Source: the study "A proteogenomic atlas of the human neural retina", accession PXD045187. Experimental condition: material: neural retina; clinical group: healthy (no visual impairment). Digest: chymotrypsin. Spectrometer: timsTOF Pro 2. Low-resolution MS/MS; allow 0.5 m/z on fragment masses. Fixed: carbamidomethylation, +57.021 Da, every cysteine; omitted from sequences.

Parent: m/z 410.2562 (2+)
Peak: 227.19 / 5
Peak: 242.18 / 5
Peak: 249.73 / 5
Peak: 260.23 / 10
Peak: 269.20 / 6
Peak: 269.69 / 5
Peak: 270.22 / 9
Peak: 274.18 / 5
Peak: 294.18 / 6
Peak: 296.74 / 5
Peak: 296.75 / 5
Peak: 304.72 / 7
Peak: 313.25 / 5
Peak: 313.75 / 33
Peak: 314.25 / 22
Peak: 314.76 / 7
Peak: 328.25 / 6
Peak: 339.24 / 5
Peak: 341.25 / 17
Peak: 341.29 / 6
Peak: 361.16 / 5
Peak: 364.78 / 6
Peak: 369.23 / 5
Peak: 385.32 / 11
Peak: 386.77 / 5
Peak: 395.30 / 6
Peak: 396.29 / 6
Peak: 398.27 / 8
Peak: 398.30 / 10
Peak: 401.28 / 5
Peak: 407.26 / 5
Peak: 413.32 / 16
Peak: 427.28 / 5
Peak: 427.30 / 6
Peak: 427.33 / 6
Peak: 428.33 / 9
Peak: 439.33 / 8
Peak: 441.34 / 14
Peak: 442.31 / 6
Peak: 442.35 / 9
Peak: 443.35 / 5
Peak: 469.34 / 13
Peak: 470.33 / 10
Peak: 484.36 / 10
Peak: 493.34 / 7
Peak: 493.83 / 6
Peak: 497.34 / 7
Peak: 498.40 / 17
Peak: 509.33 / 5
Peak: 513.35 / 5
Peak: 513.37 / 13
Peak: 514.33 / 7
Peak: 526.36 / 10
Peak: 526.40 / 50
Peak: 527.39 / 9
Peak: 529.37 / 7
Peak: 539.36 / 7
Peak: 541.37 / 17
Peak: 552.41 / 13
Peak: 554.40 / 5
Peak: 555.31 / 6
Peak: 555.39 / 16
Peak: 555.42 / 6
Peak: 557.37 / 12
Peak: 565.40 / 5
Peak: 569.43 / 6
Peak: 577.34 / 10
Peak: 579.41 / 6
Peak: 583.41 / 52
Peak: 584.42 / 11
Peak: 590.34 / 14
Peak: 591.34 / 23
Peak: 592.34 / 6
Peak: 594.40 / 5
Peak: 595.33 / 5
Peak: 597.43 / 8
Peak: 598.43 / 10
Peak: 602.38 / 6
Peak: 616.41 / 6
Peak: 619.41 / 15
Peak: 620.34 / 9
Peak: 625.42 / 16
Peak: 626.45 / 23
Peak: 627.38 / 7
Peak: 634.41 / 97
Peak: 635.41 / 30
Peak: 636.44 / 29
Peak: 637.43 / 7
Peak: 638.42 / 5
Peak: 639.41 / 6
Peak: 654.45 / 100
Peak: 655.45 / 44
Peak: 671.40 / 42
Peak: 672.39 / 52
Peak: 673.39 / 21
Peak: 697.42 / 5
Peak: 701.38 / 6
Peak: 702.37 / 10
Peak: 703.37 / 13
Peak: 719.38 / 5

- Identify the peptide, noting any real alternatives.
  GKKVLGAF (95%)

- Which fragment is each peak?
  b7 654.45 | y6 634.41 | b6 583.41 | b5 526.40 | b7 iso1 655.45 | y6 iso1 635.41 | b3 314.25 | b4 413.32 | b6 iso1 584.42 | b5 iso1 527.39 | y3 294.18 | b4-H2O 395.30 | b6-H2O 565.40 | b5-NH3 509.33 | y4 407.26